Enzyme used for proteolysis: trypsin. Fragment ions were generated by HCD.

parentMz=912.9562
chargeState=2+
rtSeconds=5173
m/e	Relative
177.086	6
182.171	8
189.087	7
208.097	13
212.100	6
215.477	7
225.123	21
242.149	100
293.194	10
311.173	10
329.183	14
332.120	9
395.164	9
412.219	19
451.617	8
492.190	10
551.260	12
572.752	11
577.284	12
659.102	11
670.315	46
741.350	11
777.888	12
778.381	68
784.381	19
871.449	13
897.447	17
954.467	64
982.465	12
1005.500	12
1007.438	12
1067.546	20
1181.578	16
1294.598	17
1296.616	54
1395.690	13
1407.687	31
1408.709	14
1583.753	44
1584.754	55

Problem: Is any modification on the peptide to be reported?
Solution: Modifications to report: none.

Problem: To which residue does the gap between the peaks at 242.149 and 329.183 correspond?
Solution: Gap of 87.034 observed, consistent with residue mass 87.032 for serine (S).

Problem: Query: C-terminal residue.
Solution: Residue: alanine (A).

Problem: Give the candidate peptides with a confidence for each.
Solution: LQSTVDNLGVQHENISA (0.99)

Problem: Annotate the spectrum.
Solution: 177.086 is y2; 189.087 is int(ST); 225.123 is b2-NH3; 242.149 is b2; 311.173 is b3-H2O; 329.183 is b3; 395.164 is int(QHE); 412.219 is b4-H2O; 670.315 is y6; 741.350 is b7-NH3; 871.449 is b8; 897.447 is y8; 954.467 is y9; 1067.546 is y10; 1181.578 is y11; 1296.616 is y12; 1395.690 is y13; 1583.753 is y15; 1584.754 is y15 isotope

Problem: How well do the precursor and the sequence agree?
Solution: Calculated m/z: 912.9580; error: -1.9 ppm.

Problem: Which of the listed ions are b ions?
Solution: b2, b3 and b8.

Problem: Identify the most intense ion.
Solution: The m/z 242.149 peak is b2, meaning the first 2 residues (LQ), charge 1+.

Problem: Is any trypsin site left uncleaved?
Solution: There are none.